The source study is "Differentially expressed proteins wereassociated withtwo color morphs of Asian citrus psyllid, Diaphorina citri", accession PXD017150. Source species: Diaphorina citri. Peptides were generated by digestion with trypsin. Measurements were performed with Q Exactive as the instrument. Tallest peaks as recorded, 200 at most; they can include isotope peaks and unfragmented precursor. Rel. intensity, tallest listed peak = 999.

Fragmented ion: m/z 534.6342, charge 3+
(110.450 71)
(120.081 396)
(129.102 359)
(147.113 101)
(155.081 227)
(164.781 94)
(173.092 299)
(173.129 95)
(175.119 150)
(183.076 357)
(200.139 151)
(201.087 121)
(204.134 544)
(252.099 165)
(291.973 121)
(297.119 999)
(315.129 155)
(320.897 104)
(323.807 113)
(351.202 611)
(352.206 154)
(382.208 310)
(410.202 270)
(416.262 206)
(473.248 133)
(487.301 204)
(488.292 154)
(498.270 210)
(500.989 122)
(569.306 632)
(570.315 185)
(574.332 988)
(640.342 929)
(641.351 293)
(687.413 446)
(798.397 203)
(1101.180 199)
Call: KLDDSVGTVISALQR (probable, 90%)
Calculated monoisotopic mass: 1600.8784 Da
Cleavages seen: 5 of 14
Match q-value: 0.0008
From protein: Arylsulfatase B-like (LOC103517846, A0A1S3DG86)
Fragment annotation: 175.119 [y1], 416.262 [y3], 487.301 [y4], 574.332 [y5], 640.342 [b6-H2O], 641.351 [b6-H2O+i], 687.413 [y6], 798.397 [b8-H2O]